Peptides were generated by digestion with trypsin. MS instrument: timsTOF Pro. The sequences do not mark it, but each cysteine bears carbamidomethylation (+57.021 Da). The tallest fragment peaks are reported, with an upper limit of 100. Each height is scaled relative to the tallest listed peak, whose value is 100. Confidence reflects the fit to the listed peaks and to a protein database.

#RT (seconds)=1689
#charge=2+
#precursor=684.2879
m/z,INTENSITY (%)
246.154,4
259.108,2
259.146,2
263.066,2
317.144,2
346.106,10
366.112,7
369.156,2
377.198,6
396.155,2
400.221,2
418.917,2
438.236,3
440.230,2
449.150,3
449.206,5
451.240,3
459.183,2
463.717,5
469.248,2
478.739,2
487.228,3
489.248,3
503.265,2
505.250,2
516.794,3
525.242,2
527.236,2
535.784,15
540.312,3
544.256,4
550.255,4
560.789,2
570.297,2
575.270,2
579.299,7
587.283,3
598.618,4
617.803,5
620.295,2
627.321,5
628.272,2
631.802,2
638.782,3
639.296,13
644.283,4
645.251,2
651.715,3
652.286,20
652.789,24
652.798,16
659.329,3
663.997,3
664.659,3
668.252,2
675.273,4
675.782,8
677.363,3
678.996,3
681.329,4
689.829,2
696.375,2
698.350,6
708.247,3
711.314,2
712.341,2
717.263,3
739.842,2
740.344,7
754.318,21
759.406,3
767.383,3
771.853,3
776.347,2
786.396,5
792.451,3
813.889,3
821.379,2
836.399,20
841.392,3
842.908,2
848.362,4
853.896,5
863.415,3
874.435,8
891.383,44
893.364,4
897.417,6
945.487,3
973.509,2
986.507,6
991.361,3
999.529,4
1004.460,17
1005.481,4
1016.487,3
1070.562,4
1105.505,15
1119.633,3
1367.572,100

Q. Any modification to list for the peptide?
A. Reportable modification: yes; oxidation on M2.

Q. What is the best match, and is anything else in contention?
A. DM(ox)TIHDFDMAR
Confidence in the match: secure, 99%

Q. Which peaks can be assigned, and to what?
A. parent at 1367.572, y7 at 891.383, parent-CH4SO++ M+1 at 652.789, y6 at 754.318, parent-CH4SO++ at 652.286, y8 at 1004.460, y9 at 1105.505, y5 at 639.296, b3-H2O at 346.106, parent-NH3++ at 675.782, y3 at 377.198, y9-H2O++ at 544.256, parent-H2O++ at 675.273, y2 at 246.154, y6-NH3++ at 369.156, b4-H2O at 459.183, b2 at 263.066

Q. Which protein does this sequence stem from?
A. Myo-inositol 2-dehydrogenase IdhA (idhA, A0A0H3C7V9), residues 169 to 179.

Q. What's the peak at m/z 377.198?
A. m/z 377.198 is y3: the last 3 residues (MAR), charge 1+.

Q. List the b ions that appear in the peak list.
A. b2.

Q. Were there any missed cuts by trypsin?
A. Count: 0.